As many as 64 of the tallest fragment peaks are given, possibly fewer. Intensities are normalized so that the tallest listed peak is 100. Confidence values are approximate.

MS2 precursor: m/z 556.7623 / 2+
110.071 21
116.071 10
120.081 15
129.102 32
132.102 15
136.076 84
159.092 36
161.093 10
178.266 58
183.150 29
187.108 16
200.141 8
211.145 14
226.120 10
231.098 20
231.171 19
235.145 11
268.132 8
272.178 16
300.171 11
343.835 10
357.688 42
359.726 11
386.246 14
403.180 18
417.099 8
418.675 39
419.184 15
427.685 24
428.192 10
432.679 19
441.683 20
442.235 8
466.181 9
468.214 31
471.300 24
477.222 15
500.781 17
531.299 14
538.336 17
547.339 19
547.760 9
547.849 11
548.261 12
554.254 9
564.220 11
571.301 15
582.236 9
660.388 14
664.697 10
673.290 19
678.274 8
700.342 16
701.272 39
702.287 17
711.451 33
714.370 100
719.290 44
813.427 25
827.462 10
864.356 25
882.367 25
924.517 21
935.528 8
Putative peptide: EEWHHYVL, probability 0.90
PTMs: none
Formula: C53H69N13O14
Monoisotopic mass: 1111.5087 Da
Share of listed intensity explained: 32%
Cleavages seen: 4 of 7
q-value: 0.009
Organism: Homo sapiens
Ion assignments: 110.07 immonium H, 132.10 y1, 136.08 immonium Y, 159.09 immonium W, 231.10 a2, 231.17 y2, 432.68 b6-H2O 2+, 441.68 b6 2+, 531.30 y4, 547.76 p-H2O 2+, 548.26 p-NH3 2+, 564.22 b4-H2O, 582.24 b4, 701.27 b5-H2O, 719.29 b5, 864.36 b6-H2O, 882.37 b6

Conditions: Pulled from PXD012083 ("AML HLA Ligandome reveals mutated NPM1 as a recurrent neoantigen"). The sample is from Homo sapiens. Experimental condition: clinical group: acute myeloid leukemia; extract: HLA-bound peptides (immunoprecipitation). Digestion protocol: none (no protease). Precursors were fragmented using HCD.